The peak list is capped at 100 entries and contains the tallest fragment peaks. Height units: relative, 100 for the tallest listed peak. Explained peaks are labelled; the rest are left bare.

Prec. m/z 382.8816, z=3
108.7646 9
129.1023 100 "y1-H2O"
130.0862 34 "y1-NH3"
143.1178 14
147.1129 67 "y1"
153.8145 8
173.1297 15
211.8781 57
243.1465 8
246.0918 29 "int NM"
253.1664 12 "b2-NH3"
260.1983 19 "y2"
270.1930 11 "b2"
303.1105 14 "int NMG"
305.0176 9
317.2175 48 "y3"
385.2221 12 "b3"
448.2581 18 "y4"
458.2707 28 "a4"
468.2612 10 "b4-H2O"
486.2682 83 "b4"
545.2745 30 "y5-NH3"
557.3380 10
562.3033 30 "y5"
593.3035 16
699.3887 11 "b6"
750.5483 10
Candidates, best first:
1) LRDTVNMGLK | 99%
PTMs: none | Precursor error: +0.3 ppm | Share of listed intensity explained: 78% | Source protein: Pyrophosphatase PpaX (ppaX, Q9JMQ2) | Location: 111-120 | Organism: Bacillus subtilis | Stretches of unproven order: L1-R2

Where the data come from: Sample origin: Bacillus subtilis subsp. subtilis str. 168. Recorded for this sample: strain: 168. Enzymatic digestion was performed using trypsin. Run on Q Exactive.